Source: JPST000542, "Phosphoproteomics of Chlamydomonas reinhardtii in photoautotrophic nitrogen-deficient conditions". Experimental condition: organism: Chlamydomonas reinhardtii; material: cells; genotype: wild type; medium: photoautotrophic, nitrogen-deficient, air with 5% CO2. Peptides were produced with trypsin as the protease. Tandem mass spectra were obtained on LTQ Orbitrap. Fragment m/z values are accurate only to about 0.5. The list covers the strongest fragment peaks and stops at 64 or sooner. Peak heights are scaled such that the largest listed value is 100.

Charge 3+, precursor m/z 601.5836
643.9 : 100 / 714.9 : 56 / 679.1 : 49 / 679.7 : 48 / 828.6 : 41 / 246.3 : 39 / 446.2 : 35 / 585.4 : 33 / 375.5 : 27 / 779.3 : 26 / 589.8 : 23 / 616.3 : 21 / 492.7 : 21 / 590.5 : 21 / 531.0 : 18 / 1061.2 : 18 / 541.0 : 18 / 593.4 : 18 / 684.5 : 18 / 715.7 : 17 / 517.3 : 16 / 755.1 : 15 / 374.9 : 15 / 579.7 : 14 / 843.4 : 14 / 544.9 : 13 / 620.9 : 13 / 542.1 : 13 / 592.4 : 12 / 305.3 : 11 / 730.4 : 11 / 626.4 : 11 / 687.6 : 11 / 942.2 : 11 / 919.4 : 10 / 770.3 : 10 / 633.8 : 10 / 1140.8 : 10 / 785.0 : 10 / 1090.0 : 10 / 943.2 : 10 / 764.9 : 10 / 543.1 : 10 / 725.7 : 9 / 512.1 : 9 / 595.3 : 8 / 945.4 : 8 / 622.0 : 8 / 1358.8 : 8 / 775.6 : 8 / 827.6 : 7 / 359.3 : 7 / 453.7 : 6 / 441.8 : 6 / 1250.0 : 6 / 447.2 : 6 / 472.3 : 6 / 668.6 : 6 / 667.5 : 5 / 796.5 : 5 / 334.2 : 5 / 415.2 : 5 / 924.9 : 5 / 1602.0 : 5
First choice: QQS[Phospho]GQGM[Oxidation]ESSAVAAEAR - 95%
Mods: phosphorylation on S3 and oxidation on M7
Intensity explained: 44%
Cleavages seen: 8 of 16
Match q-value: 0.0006
Order not fixed by the main ion series: Q1-Q5, G6-E8, A16-R17
Interpreted peaks:
mz,ion
643.9,b12++
714.9,b14++
679.1,b13++
246.3,y2
446.2,y4
585.4,b11-H2O++
779.3,b15++
616.3,y6
517.3,y5
843.4,y9-H2O
305.3,b5++
730.4,b15-H3PO4++
687.6,y7
942.2,b8
770.3,b15-H2O++
764.9,y15-H2O++
447.2,y4 13C